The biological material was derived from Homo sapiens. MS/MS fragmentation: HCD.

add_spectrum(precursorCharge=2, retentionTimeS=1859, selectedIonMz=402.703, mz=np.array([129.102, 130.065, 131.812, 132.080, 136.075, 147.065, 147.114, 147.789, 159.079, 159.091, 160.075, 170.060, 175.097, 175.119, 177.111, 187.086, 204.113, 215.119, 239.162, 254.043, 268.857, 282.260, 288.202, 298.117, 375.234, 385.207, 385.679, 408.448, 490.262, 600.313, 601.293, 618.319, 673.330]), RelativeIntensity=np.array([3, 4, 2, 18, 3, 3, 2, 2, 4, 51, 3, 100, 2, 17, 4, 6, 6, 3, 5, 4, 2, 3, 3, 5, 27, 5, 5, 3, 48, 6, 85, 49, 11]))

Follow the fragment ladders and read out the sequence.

In neutral form, the 2+ precursor at m/z 402.703 has a mass of 803.391 Da.

Start at 19.018 (water plus a proton) and follow the y series from the C-terminus:
y1 175.119: +156.101 = R
y2 288.202: +113.083 = L/I
y3 375.234: +87.032 = S
y4 490.262: +115.028 = tentatively D
y5 618.319: +128.057 = Q
Going from the last y ion to the whole peptide (MH+): 186.08 = W

Reading, N- to C-terminus: WQ<115.028>SLR (unresolved stretches are given as masses). Each L may be isoleucine.

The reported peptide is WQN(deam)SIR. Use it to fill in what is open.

115.028 = N(deam) (calculated 115.027)
Whole peptide: calculated 803.393 Da, measured 803.391.

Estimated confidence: near certain
Marked peaks: 159.09 W immonium, 175.12 y(1), 288.20 y(2), 298.12 b(2)-NH3, 375.23 y(3), 490.26 y(4), 600.31 y(5)-H2O, 601.29 y(5)-NH3, 618.32 y(5)